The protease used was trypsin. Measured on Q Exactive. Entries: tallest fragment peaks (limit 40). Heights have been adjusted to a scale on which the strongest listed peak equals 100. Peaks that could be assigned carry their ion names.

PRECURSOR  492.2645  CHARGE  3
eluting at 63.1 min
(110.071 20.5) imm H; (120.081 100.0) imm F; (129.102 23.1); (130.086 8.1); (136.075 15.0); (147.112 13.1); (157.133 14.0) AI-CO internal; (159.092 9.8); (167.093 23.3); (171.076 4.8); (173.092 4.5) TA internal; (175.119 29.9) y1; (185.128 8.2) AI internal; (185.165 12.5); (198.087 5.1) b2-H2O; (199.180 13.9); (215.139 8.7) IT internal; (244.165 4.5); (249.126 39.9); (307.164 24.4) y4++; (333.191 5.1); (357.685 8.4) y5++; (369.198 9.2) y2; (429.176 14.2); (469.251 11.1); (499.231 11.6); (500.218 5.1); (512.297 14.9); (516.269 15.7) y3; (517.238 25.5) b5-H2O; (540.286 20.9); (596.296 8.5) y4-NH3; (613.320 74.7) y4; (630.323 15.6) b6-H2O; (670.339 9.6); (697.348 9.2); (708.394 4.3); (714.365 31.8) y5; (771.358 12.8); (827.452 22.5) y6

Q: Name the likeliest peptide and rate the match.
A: QSFTAIITPFH[Carbamidomethyl]R 0.90

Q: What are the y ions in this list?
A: y1, y2, y3, y4, y5 and y6.

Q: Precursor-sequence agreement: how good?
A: Calculated m/z: 492.2649; error: -0.8 ppm.